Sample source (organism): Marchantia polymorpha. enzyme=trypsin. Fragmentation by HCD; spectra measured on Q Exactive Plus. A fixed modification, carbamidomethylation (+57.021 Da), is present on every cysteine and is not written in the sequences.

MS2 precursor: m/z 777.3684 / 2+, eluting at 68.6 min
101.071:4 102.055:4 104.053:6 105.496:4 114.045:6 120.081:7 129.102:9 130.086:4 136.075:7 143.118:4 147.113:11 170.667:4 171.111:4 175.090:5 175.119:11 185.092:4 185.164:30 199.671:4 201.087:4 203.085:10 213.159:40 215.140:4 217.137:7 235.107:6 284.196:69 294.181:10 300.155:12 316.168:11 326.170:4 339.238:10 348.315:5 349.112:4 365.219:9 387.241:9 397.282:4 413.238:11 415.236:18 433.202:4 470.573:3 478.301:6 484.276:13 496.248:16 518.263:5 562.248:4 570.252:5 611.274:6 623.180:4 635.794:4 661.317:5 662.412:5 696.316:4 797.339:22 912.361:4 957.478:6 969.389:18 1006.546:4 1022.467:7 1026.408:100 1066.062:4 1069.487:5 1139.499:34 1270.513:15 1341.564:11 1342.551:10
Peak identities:
| m/z | ion |
|---|---|
| 175.12 | y1 +R |
| 496.25 | y4 +SYA |
| 611.27 | y5 +D |
| 797.34 | y7 +GE |
| 912.36 | y8 +D |
| 969.39 | y9 +G |
| 1026.41 | y10 +G |
| 1139.50 | y11 +I |
| 570.25 | y11^2 |
| 1270.51 | y12 +M |
| 1341.56 | y13 +A |
| 213.16 | b2 +VL |
| 284.20 | b3 +A |
| 415.24 | b4 +M |
| 185.16 | a2 |
| 387.24 | a4 |
| 143.12 | int IG-CO |
| 171.11 | int IG |
| 175.09 | int AM-CO |
| 203.09 | int AM |
| 235.11 | int YA |
| 316.17 | int LAM |
| 102.06 | immonium E |
| 104.05 | immonium M |
| 136.08 | immonium Y |
Rank 1: VLAMIGGDGEDSYAR
Conf.: high, 99%
Elemental formula: C65H104N18O24S
Calculated mass: 1552.7192 Da